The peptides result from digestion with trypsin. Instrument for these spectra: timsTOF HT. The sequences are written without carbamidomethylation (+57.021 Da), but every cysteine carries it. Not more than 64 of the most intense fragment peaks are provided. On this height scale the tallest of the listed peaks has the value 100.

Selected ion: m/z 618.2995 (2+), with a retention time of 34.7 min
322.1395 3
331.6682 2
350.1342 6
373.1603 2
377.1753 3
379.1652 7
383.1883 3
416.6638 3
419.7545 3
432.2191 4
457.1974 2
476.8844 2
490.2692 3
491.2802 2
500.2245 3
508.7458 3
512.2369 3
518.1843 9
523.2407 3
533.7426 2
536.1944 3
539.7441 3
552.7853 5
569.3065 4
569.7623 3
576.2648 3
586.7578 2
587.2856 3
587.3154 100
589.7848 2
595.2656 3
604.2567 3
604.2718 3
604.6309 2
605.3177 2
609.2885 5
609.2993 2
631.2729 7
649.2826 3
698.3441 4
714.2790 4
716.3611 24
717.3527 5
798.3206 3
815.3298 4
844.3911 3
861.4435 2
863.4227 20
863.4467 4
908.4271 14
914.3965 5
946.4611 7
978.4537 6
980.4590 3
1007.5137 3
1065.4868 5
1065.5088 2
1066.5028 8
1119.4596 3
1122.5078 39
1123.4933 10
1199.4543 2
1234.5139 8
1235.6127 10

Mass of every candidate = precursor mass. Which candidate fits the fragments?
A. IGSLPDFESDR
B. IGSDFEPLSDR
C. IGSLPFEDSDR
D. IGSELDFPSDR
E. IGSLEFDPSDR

B; IGSDFEPLSDR.

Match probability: 99%
Peak assignments: y5 587.32; y10 1122.51; y6 716.36; y7 863.42; b9 946.46; b6-H2O 631.27; SDF internal 350.13; y8 978.45; precursor-H2O++ 609.29; y9 1065.49; y7++ 432.22; y5-H2O 569.31; y6-H2O 698.34; y3 377.18; b6 649.28; y4 490.27